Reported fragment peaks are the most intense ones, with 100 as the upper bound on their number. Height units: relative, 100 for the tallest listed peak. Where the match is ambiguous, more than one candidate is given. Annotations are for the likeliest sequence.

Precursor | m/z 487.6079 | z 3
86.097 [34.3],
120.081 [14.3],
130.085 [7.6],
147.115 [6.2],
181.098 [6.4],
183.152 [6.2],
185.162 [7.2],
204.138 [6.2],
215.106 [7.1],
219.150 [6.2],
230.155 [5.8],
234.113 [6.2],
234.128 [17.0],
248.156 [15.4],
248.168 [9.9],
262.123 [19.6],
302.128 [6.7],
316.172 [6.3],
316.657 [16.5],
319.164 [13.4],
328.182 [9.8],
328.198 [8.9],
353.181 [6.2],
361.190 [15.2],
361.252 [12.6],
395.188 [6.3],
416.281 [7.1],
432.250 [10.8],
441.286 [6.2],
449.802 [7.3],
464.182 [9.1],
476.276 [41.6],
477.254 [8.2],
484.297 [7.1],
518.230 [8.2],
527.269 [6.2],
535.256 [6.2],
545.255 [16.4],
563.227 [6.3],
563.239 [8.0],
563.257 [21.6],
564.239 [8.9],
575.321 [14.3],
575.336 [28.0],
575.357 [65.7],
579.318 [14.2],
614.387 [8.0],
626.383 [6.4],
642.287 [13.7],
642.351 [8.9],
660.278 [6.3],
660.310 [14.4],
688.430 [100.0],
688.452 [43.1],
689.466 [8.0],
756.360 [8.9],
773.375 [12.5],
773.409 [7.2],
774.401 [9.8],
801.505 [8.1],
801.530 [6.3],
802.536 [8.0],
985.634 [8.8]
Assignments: 147.12: y1 | 248.16: y2 | 361.25: y3 | 476.28: y4 | 575.34: y5 | 688.43: y6 | 801.51: y7 | 262.12: b2 | 361.19: b3 | 563.24: b5 | 660.31: b6 | 773.38: b7 | 130.09: y1-NH3 | 230.16: y2-H2O | 484.30: y9-H2O^2+ | 642.29: b6-H2O | 756.36: b7-NH3 | 234.13: a2 | 535.26: a5 | 215.11: int(VD) | 86.10: immonium L/I | 120.08: immonium F
Peptide matches:
1. NFVDSPIIVDITK [0.99]
Mods: none; Molecular formula: C67H109N15O21; Precursor mass error: +6.6 ppm; Matched intensity: 47%; Bonds covered: 10 of 12; Protein's organism: Homo sapiens; Measured neutral mass: 1459.802 Da; Order not shown by the fragments: N1-F2, D4-S5

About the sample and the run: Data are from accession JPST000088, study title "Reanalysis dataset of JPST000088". Material from Homo sapiens was analysed. Cleaved with trypsin. Measurements were performed with TripleTOF 5600 as the instrument.